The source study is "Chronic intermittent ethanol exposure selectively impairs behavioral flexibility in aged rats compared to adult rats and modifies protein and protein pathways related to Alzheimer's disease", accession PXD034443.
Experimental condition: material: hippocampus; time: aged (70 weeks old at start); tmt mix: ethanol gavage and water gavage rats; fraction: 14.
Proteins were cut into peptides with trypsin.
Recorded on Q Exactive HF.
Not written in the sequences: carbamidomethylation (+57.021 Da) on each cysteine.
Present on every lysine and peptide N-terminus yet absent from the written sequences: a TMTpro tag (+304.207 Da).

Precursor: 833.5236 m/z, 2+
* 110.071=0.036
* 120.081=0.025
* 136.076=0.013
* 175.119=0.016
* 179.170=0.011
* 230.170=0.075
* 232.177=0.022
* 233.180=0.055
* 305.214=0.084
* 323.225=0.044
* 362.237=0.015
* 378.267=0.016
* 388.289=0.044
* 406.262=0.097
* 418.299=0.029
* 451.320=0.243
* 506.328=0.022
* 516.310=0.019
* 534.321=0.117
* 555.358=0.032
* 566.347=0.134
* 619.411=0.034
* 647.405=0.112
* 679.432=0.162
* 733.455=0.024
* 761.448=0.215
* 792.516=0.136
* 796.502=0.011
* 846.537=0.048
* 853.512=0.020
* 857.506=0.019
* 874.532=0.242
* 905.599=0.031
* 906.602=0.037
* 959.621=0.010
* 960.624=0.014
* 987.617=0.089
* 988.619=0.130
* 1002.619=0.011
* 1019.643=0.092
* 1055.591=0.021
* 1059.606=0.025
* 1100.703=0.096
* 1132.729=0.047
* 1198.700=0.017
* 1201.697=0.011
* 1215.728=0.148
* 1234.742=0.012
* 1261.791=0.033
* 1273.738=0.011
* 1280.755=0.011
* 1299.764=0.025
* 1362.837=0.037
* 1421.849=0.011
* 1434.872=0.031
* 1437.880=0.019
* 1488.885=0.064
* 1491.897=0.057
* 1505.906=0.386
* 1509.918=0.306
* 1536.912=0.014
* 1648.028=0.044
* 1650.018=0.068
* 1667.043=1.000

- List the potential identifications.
  TQLNLLLDK (confidence 99%)

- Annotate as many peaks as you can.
  305.214	intact tag
378.267	a(1)
406.262	b(1)
451.320	y(1)
506.328	a(2)
516.310	b(2)-H2O
534.321	b(2)
566.347	y(2)
619.411	a(3)
647.405	b(3)
679.432	y(3)
733.455	a(4)
761.448	b(4)
792.516	y(4)
846.537	a(5)
857.506	b(5)-NH3
874.532	b(5)
905.599	y(5)
959.621	a(6)
987.617	b(6)
1002.619	y(6)-NH3
1019.643	y(6)
1100.703	b(7)
1132.729	y(7)
1198.700	b(8)-NH3
1215.728	b(8)

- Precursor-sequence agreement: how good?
  The error is +0.3 ppm relative to the theoretical m/z of 833.5234.

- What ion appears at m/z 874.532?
  The ion at m/z 874.532 is b(5), corresponding to the first 5 residues (TQLNL), charge 1+.